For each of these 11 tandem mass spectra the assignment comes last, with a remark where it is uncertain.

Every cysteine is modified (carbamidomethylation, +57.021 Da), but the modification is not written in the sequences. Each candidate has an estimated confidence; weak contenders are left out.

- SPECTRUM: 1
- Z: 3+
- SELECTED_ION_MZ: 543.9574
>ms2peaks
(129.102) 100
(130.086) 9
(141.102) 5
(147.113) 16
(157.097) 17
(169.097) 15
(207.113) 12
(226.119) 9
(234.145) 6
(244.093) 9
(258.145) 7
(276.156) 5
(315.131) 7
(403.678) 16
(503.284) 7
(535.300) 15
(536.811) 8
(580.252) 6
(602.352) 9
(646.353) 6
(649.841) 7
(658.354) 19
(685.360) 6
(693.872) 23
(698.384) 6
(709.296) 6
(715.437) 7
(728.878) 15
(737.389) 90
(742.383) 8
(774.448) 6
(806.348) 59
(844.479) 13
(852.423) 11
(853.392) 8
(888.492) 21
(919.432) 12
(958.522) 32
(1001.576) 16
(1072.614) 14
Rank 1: (ac)-ISANEAINKENQKK with an M+1 precursor
ID confidence: firm, 99%
Could also be: nothing close
Chemical formula: C68H117N21O25
Share of listed intensity explained: 55%
Fragment matches: y1-H2O at 129.102; y1-NH3 at 130.086; y1 at 147.113; int. ANE at 315.131; y9²⁺ at 536.811; y5 at 646.353; y11-NH3²⁺ at 649.841; y11²⁺ at 658.354; y12-NH3²⁺ at 685.360; y12²⁺ at 693.872; y13-NH3²⁺ at 728.878; y13²⁺ at 737.389; y6 at 774.448; y7 at 888.492; y8 at 1001.576; y9 at 1072.614

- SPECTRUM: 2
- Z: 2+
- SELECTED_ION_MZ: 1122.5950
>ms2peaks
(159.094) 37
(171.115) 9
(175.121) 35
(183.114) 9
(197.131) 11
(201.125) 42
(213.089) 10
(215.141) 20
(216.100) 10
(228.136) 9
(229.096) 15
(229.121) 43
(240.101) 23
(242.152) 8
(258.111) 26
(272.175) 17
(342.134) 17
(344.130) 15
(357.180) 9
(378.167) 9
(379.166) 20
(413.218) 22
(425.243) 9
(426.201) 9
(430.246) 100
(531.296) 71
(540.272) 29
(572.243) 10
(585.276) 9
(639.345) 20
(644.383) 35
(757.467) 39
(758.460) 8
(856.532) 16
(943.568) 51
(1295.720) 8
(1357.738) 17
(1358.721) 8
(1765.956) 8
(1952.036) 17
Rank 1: no confident match

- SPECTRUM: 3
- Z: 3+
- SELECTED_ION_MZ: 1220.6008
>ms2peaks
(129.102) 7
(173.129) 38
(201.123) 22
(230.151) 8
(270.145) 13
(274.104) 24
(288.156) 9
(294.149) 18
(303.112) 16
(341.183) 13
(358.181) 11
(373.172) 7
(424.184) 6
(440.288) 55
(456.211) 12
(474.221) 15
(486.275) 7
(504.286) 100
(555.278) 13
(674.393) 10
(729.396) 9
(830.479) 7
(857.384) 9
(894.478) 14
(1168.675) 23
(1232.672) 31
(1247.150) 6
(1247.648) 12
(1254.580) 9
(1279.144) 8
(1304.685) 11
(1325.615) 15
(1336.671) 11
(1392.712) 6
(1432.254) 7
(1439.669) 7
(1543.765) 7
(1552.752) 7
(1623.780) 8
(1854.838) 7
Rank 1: not identified

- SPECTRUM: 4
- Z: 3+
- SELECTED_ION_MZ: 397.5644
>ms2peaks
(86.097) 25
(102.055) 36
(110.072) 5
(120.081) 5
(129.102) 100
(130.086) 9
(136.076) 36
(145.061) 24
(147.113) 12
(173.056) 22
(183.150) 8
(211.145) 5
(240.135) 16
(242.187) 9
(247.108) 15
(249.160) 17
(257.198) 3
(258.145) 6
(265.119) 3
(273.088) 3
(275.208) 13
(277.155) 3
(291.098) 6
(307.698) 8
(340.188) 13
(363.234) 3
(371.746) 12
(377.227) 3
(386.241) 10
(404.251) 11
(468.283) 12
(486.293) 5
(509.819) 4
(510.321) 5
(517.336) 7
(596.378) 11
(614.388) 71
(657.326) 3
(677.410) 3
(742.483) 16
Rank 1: (ac)-EYLKPIEKK with an M+1 precursor
ID confidence: good, 90%
Could also be: nothing close
Chemical formula: C56H92N12O16
Share of listed intensity explained: 83%
Fragment matches: L/I immonium at 86.097; E immonium at 102.055; y1-H2O at 129.102; y1-NH3 at 130.086; Y immonium at 136.076; y1 at 147.113; int. PI-CO at 183.150; int. PI at 211.145; int. EK-H2O at 240.135; int. LK at 242.187; int. YL-CO at 249.160; y2-H2O at 257.198; int. EK at 258.145; y2 at 275.208; int. YL at 277.155; y5²⁺ at 307.698; int. PIE at 340.188; y6-NH3²⁺ at 363.234; y6²⁺ at 371.746; y3-H2O at 386.241; y3 at 404.251; int. KPIE at 468.283; y8²⁺ at 509.819; y8²⁺+i at 510.321; y4 at 517.336; y5-H2O at 596.378; y5 at 614.388; y6 at 742.483

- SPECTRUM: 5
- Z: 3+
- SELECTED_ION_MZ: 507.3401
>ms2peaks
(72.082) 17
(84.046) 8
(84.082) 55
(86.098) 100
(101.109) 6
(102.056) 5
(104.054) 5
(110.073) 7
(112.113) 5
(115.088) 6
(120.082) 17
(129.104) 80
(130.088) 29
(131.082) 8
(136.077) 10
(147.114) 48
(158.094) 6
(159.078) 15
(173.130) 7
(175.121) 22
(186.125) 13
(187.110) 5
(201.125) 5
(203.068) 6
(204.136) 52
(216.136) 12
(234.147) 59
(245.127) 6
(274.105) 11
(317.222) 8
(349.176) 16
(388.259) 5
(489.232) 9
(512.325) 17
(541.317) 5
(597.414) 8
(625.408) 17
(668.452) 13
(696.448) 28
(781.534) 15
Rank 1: no peptide assigned

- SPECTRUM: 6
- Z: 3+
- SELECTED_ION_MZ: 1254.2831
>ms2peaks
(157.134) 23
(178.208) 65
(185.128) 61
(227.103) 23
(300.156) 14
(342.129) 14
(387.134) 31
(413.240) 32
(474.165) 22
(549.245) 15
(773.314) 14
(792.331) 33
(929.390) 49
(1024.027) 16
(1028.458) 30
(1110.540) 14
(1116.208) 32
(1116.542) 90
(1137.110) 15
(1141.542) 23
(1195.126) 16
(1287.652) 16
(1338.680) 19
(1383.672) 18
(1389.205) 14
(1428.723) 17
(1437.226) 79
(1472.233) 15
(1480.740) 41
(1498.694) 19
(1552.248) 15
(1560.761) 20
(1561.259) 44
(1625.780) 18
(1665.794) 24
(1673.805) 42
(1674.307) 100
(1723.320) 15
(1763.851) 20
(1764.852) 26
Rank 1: IAIDPECSPTTGEDIIGIIHKDEIIVHNENCQK with an M+2 precursor
ID confidence: firm, 99%
Could also be: nothing close
Chemical formula: C160H260N44O56S2
Share of listed intensity explained: 73%
Fragment matches: a2 at 157.134; b2 at 185.128; int. PE at 227.103; int. AID at 300.156; int. DPE at 342.129; int. PEC at 387.134; b4 at 413.240; int. PECS at 474.165; y4 at 549.245; y6 at 792.331; y7 at 929.390; y17²⁺ at 1024.027; y8 at 1028.458; y19²⁺ at 1137.110; y9 at 1141.542; y22²⁺ at 1287.652; y11 at 1383.672; y25-NH3²⁺ at 1428.723; y25²⁺ at 1437.226; y26-NH3²⁺ at 1472.233; y26²⁺ at 1480.740; y12 at 1498.694; y27-NH3²⁺ at 1552.248; y27²⁺ at 1560.761; y27²⁺+i at 1561.259; y29²⁺ at 1673.805; y29²⁺+i at 1674.307; y14 at 1763.851; y14+i at 1764.852

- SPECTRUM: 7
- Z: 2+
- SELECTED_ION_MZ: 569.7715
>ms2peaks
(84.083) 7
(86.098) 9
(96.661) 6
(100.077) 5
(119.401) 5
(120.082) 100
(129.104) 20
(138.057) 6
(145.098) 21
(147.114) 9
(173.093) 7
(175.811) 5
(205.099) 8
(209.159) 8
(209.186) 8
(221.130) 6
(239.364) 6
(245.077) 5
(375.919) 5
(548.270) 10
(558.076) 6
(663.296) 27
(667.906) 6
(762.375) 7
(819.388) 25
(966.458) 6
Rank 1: no peptide assigned

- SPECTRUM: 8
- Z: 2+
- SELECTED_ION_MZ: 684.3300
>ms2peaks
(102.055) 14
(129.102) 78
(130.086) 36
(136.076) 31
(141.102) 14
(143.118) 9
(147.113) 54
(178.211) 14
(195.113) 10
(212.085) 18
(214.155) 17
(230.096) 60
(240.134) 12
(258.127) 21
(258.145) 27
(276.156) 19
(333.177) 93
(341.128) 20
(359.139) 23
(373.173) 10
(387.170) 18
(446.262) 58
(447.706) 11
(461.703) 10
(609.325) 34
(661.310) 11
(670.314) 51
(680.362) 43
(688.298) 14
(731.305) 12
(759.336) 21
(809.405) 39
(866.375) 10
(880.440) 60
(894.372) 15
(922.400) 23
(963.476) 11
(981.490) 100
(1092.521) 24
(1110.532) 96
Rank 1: unknown

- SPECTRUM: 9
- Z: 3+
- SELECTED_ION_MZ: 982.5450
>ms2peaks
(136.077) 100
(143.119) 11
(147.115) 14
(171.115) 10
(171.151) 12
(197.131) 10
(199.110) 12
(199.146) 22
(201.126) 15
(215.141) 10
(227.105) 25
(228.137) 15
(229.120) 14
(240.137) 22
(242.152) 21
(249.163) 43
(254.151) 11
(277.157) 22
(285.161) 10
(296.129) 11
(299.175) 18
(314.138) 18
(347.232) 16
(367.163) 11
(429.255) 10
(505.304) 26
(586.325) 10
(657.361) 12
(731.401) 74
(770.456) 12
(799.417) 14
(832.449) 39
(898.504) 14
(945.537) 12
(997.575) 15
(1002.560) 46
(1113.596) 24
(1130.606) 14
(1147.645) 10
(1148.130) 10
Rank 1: unknown

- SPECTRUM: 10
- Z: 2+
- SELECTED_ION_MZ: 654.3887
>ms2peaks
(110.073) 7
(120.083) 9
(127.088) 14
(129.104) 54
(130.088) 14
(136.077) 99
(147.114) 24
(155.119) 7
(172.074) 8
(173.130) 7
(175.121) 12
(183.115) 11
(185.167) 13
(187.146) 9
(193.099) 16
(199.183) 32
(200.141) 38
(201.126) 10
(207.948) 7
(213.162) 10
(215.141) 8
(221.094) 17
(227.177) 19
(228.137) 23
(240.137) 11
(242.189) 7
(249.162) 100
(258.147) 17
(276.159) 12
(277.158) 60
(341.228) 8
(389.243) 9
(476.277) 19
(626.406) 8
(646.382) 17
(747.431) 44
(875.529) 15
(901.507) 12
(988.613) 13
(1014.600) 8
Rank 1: (ac)-IYLKTGLSLEK with an M+1 precursor
ID confidence: firm, 99%
Could also be: nothing close
Chemical formula: C61H103N13O18
Share of listed intensity explained: 43%
Fragment matches: y1-H2O at 129.104; y1-NH3 at 130.088; Y immonium at 136.077; y1 at 147.114; y2-H2O at 258.147; y2 at 276.159; y3 at 389.243; y4 at 476.277; y6 at 646.382; y7 at 747.431; y8 at 875.529; b8-NH3 at 901.507; y9 at 988.613; b9-NH3 at 1014.600

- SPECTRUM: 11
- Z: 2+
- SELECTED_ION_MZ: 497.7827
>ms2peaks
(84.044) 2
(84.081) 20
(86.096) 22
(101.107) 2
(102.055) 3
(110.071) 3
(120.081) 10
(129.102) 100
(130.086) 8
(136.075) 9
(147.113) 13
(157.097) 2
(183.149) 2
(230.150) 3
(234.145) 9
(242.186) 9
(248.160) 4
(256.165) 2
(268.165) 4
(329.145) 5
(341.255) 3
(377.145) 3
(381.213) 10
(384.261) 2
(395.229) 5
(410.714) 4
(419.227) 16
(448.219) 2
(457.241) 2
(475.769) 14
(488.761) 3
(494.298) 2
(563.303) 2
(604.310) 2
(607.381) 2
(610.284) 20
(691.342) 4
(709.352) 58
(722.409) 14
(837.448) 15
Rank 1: (ac)-LKVNDFSK with an M+2 precursor
ID confidence: good, 90%
Could also be: nothing close
Chemical formula: C45H73N11O14
Share of listed intensity explained: 77%
Fragment matches: K-NH3 immonium at 84.081; L/I immonium at 86.096; K immonium at 101.107; F immonium at 120.081; y1-H2O at 129.102; y1-NH3 at 130.086; y1 at 147.113; y2 at 234.145; int. VND at 329.145; int. NDF at 377.145; y3 at 381.213; y7-NH3²⁺ at 410.714; y7²⁺ at 419.227; int. KVND at 457.241; y5 at 610.284; y6-H2O at 691.342; y6 at 709.352; y7 at 837.448

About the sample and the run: The analysed material came from Borreliella burgdorferi. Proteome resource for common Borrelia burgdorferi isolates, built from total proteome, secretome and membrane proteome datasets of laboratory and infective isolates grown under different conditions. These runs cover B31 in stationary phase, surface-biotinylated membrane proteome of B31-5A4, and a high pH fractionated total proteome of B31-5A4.